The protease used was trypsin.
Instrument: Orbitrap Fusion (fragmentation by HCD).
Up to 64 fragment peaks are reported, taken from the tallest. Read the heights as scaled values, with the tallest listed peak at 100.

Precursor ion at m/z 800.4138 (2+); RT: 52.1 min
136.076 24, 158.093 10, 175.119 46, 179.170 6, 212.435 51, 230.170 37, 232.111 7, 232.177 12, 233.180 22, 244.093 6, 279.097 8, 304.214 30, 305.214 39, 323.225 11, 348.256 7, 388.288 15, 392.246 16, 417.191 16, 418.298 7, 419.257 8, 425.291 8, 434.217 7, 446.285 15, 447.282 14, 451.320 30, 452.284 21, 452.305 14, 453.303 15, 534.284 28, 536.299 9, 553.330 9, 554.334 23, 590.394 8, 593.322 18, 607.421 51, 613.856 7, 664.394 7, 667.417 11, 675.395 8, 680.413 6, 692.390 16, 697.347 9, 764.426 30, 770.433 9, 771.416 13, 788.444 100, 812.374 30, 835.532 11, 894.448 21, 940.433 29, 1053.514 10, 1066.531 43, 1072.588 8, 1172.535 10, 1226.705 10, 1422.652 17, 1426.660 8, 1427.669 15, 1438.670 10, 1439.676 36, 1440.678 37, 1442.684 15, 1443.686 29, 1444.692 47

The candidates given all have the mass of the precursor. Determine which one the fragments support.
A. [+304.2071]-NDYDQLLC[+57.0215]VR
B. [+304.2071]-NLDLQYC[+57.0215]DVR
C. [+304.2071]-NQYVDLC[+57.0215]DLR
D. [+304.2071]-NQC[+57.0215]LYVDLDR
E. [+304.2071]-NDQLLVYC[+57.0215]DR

Answer: A, [+304.2071]-NDYDQLLC[+57.0215]VR.

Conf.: probable
Assignments: 136.076: imm. Y, 158.093: y1-NH3, 175.119: y1, 305.214: cleaved tag, 417.191: y3-NH3, 419.257: b1, 434.217: y3, 534.284: b2, 697.347: b3, 771.416: y6-NH3, 788.444: y6, 812.374: b4, 940.433: b5, 1053.514: b6, 1066.531: y8